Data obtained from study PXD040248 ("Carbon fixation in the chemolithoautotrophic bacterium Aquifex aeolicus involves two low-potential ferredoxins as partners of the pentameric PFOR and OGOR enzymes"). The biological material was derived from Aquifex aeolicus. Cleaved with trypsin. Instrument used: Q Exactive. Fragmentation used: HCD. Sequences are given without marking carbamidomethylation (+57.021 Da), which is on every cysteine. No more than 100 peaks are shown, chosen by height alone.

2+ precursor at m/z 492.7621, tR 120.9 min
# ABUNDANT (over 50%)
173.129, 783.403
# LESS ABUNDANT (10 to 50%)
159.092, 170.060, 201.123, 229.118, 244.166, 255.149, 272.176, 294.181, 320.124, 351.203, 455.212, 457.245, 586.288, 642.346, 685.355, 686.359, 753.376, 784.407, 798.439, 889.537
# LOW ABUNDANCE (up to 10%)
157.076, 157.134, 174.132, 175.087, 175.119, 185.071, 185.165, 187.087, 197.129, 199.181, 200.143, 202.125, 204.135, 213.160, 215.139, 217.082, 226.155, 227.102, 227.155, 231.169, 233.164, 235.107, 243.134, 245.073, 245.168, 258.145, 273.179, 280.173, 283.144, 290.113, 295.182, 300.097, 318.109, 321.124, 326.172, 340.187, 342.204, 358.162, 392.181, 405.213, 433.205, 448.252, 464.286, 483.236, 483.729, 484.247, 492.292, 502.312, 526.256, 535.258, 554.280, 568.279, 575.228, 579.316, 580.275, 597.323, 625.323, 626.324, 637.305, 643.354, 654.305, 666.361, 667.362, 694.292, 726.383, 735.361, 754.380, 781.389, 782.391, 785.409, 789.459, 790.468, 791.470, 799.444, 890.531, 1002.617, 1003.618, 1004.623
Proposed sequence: WIVEYFK (confident, 99%)
Chemical formula: C51H69N9O11; Monoisotopic mass: 983.5117 Da; Error: -2.0 ppm; Matched intensity: 20%; Bond coverage: 5 of 6; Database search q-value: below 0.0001; From protein: Ribonucleoside-diphosphate reductase subunit beta (nrdB, O67475)
Peak assignments: 685.355: y5, 272.176: a2, 159.092: imm. W, 798.439: y6, 457.245: y3, 294.181: y2, 686.359: y5 isotope, 586.288: y4, 799.444: y6 isotope, 484.247: p-NH3++, 568.279: y4-H2O, 273.179: a2 isotope, 295.182: y2 isotope